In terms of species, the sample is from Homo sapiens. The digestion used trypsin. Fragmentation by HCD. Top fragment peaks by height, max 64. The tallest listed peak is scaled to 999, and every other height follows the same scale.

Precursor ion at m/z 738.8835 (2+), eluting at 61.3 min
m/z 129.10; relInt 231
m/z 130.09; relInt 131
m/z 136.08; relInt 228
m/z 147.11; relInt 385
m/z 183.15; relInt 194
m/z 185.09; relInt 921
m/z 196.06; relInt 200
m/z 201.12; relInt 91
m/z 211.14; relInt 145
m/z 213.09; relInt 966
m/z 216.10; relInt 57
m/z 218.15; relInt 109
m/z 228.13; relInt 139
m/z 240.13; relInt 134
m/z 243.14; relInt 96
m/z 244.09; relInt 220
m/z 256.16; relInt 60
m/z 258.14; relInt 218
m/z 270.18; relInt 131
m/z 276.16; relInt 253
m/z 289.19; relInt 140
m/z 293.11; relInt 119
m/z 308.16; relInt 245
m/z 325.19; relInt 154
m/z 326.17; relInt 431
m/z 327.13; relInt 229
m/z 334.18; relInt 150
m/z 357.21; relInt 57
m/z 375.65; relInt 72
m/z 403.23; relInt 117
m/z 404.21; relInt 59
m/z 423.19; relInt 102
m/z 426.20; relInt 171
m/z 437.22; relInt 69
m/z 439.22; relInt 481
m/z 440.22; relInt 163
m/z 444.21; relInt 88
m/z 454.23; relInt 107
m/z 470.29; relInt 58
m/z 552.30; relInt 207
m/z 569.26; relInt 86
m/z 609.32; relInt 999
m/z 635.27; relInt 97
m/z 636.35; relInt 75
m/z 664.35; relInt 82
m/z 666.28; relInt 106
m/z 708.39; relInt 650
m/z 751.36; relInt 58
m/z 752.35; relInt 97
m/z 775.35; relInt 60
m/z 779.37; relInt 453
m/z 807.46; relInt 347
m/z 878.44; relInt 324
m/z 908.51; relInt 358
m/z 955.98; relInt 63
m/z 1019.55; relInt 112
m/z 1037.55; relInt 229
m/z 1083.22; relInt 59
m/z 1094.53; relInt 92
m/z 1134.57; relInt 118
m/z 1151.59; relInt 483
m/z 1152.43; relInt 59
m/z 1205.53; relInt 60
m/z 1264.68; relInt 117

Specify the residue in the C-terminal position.
The residue is lysine (K).

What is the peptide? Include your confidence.
DPLNETVVGLYQ(deam)K
Confidence: 0.99

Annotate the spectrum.
609.32 y(5)
213.09 b(2)
185.09 a(2)
708.39 y(6)
1151.59 y(10)
439.22 y(3)
326.17 b(3)
147.11 y(1)
908.51 y(8)
807.46 y(7)
276.16 y(2)
308.16 b(3)-H2O
129.10 y(1)-H2O
1037.55 y(9)
136.08 imm. Y
244.09 int. NE
258.14 y(2)-H2O
552.30 y(4)
183.15 int. PL-CO
440.22 b(4)
325.19 int. PLN
334.18 int. GLY
211.14 int. PL
228.13 int. LN
130.09 y(1)-NH3
270.18 int. VGL
293.11 int. YQ(deam)
1134.57 y(10)-NH3
1264.68 y(11)
1019.55 y(9)-H2O
454.23 int. PLNE
423.19 b(4)-NH3
752.35 b(7)-NH3
201.12 int. TV
444.21 int. NETV
569.26 b(5)
256.16 int. VVG
751.36 b(7)-H2O
216.10 int. NE-CO
357.21 int. TVVG

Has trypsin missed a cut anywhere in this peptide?
Zero missed sites.

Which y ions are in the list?
y1, y2, y3, y4, y5, y6, y7, y8, y9, y10 and y11.

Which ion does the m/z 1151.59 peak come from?
The signal at m/z 1151.59 corresponds to y(10), namely the last 10 residues (NETVVGLYQK), charge 1+.